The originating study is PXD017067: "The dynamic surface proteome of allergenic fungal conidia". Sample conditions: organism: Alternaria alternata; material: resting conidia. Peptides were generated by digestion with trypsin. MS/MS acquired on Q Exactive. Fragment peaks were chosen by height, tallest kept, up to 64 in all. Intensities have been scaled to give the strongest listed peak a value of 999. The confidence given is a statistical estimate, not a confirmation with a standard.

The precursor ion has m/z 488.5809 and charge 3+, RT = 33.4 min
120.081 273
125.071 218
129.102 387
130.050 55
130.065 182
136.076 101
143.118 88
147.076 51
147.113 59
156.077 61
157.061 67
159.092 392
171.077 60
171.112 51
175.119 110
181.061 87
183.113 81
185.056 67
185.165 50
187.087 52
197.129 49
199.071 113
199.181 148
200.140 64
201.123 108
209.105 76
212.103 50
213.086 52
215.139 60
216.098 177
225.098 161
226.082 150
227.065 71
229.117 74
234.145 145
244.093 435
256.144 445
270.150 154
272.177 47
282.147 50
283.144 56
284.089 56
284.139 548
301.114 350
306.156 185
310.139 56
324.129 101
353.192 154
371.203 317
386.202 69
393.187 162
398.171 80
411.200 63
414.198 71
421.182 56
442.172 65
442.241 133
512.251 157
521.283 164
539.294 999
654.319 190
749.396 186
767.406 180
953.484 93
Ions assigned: 129.102: y(1)-H2O; 143.118: GI-CO internal; 147.113: y(1); 159.092: immonium W; 171.112: GI internal; 201.123: ID-CO internal; 209.105: AH internal; 213.086: DP internal; 216.098: a(2); 225.098: HS internal; 226.082: b(2)-H2O; 227.065: b(2)-NH3; 229.117: ID internal; 234.145: y(2); 244.093: b(2); 256.144: PW-CO internal; 270.150: y(5)++; 284.089: b(3)-NH3; 284.139: PW internal; 301.114: b(3); 306.156: PAH internal; 353.192: y(3)-H2O; 371.203: y(3); 386.202: a(4); 393.187: PAHS internal; 414.198: b(4); 421.182: DPAH internal; 442.241: y(4); 512.251: PWID internal; 521.283: y(5)-H2O; 539.294: y(5); 654.319: y(6); 749.396: y(7)-H2O; 767.406: y(7); 953.484: y(8)
Candidate: NEGIPWIDPAHSK - high, 99%
Modified residues: none
Molecular formula: C66H98N18O20
Monoisotopic mass: 1462.7205 Da
Mass error: +0.3 ppm
Explained intensity: 74%
Termini: one end was not made by the enzyme
Residues whose order the peaks leave open: N1-E2